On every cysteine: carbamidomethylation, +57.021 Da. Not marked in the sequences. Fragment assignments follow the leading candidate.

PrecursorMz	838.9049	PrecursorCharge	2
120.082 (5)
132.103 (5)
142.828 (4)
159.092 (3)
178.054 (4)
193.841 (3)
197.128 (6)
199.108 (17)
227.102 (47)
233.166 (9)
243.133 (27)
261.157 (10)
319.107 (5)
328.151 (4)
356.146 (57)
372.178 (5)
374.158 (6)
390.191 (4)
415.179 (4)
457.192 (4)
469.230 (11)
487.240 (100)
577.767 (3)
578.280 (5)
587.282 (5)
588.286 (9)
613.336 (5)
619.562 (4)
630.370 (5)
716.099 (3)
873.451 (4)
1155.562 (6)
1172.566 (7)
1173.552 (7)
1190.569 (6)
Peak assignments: 487.240 -> y4+ | 356.146 -> internal PEE | 227.102 -> internal PE | 243.133 -> y2-H2O+ | 199.108 -> internal TP | 469.230 -> y4-H2O+ | 261.157 -> b2+ | 588.286 -> y5+ | 233.166 -> a2+ | 1172.566 -> b12-H2O+ | 1173.552 -> b12-NH3+ | 1190.569 -> b12+ | 132.103 -> y1+ | 613.336 -> b6-NH3+ | 372.178 -> y3-H2O+ | 630.370 -> b6+ | 120.082 -> immonium F | 328.151 -> internal TPE | 457.192 -> internal TPEE | 873.451 -> b9+ | 390.191 -> y3+
Matches:
* IFVGNVDGADTTPEEL, fairly confident
Modified residues: none; Molecular formula: C73H113N17O28; Calculated mass: 1675.7941 Da; Mass error: +0.7 ppm; Intensity explained: 85%; Bonds covered: 7 of 15; Source protein: RNA-binding protein 14 (RBM14, Q96PK6); Peptide ends: one end was not made by the enzyme; Order not shown by the fragments: I1-F2, V3-V6, D7-A9, D10-T11

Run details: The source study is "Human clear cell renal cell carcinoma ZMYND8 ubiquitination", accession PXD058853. Species sampled: Homo sapiens. The study asks how the ubiquitin ligase adaptor SPOP modifies ZMYND8 in clear cell renal cell carcinoma and drives mTOR inhibitor resistance. For this dataset, tagged ZMYND8 was co-expressed with ubiquitin and SPOP in 293T cells and immunopurified (anti-HA or anti-Flag) to map ubiquitination sites. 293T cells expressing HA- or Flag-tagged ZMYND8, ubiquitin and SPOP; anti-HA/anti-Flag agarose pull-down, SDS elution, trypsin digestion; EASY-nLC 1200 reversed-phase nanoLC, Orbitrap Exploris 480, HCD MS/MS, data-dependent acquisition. Conditions of this sample: strain: HEK293T; material: cell lysate immunoprecipitate; genotype: overexpression of tagged ZMYND8, ubiquitin and SPOP. The peptides result from digestion with trypsin. Peaks come from MaxQuant's processed lists, in which most multiply charged fragments are given as 1+.